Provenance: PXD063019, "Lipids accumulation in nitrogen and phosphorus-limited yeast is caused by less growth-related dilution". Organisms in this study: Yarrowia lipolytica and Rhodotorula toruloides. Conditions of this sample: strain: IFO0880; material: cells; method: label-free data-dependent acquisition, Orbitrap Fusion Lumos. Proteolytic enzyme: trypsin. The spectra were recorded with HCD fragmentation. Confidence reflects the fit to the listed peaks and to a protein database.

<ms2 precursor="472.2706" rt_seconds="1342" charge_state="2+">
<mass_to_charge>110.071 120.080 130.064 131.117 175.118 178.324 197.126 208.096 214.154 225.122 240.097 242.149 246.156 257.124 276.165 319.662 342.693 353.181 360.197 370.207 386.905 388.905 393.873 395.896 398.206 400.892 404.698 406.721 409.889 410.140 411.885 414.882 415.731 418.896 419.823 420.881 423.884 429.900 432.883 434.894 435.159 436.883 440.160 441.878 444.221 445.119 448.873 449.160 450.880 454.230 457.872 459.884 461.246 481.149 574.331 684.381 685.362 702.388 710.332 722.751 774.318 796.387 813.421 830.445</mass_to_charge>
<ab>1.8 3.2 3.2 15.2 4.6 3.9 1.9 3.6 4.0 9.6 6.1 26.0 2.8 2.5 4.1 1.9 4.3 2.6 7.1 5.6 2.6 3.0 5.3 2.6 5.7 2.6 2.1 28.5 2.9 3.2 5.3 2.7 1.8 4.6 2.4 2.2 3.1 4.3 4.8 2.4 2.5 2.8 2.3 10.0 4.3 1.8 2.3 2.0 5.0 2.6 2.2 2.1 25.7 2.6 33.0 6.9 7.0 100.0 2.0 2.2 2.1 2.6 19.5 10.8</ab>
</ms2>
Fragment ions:
- 175.118: y1 +R
- 246.156: y2 +A
- 360.197: y3 +N
- 461.246: y4 +T
- 574.331: y5 +L
- 702.388: y6 +Q
- 830.445: y7 +Q
- 415.731: y7^2+
- 242.149: b2 +IQ
- 370.207: b3 +Q
- 444.221: y4-NH3
- 684.381: y6-H2O
- 685.362: y6-NH3
- 342.693: y6-H2O^2+
- 813.421: y7-NH3
- 406.721: y7-H2O^2+
- 225.122: b2-NH3
- 353.181: b3-NH3
- 214.154: a2
- 257.124: int(QQ)
Best candidate: IQQLTNAR
Match confidence: firm, 99%
Mods: none; Theoretical neutral mass: 942.5247 Da; Mass error: +2.1 ppm; Matched intensity: 67%; Cleavages seen: 7 of 7; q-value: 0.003